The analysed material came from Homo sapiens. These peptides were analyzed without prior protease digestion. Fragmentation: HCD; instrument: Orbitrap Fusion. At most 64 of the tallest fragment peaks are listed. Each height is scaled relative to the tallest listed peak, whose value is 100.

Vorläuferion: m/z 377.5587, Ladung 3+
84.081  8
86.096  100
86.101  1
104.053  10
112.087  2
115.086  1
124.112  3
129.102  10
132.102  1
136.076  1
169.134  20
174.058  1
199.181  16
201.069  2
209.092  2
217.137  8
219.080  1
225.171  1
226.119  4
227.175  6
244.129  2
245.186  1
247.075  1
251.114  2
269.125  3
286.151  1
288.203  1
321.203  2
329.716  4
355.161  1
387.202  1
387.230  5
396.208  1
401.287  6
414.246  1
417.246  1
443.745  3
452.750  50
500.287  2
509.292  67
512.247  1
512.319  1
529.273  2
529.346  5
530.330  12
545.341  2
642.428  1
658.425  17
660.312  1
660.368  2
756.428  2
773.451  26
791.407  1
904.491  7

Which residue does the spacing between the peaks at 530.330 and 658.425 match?
Gap 128.095: lysine (K), residue mass 128.095.

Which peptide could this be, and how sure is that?
ILMDKERLL
Confidence: 99%

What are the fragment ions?
84.081 [K-NH3 immonium] | 86.096 [L/I immonium] | 104.053 [M immonium] | 112.087 [R-NH3 immonium] | 132.102 [y1] | 199.181 [a2] | 219.080 [internal-MD-CO] | 227.175 [b2] | 244.129 [internal-DK] | 245.186 [y2] | 247.075 [internal-MD] | 286.151 [internal-ER] | 321.203 [y5-NH3++] | 329.716 [y5++] | 387.230 [y6++] | 401.287 [y3] | 414.246 [internal-KER] | 443.745 [b7++] | 452.750 [y7++] | 500.287 [b8++] | 509.292 [y8++] | 512.319 [y4-H2O] | 529.273 [internal-DKER] | 530.330 [y4] | 658.425 [y5] | 756.428 [y6-NH3] | 773.451 [y6] | 904.491 [y7]

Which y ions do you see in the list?
y1, y2, y3, y4, y5, y6, y7 and y8.

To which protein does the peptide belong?
Protein AATF (AATF, Q9NY61), residues 399 to 407.